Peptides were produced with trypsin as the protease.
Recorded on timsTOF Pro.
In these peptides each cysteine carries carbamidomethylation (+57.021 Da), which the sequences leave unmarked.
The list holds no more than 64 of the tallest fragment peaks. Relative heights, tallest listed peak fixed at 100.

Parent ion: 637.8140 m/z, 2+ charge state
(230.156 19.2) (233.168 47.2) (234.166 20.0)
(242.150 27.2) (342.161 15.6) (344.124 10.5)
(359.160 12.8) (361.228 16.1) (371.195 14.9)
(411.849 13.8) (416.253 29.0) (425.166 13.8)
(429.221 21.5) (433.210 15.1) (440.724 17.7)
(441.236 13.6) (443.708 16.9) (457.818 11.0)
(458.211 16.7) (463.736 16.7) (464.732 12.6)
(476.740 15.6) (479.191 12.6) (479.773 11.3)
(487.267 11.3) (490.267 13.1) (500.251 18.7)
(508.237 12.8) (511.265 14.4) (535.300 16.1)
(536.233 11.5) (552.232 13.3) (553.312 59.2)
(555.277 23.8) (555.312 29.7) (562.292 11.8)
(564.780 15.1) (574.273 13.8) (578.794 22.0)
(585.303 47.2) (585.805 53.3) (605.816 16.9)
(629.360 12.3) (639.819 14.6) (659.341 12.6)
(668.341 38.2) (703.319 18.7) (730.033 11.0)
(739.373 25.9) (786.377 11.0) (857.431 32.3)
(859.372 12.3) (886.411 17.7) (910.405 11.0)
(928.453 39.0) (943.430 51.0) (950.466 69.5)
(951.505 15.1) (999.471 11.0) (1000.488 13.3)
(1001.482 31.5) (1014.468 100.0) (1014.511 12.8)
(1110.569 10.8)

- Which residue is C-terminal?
  K = lysine.

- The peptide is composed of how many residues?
  Peptide length = 12 residues.

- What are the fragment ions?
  [(416.253, "y4"), (553.312, "y5 +H"), (668.341, "y6 +D"), (739.373, "y7 +A"), (886.411, "y8 +M[+15.9949]"), (443.708, "y8^2+"), (943.430, "y9 +G"), (1014.468, "y10 +A"), (859.372, "b8"), (535.300, "y5-H2O"), (950.466, "y10-CH4SO"), (555.277, "y11-H2O^2+"), (233.168, "a2"), (605.816, "precursor-CH4SO^2+"), (242.150, "int(IAG)")]

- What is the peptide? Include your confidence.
  FIAGM[+15.9949]ADHPATK
Match confidence: 0.99

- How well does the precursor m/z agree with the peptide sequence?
  Since the calculated m/z is 637.8135, the error works out to +0.7 ppm.

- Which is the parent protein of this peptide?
  UPF0173 metal-dependent hydrolase BruAb2_0628 (BruAb2_0628, Q577Z5), residues 212 to 223.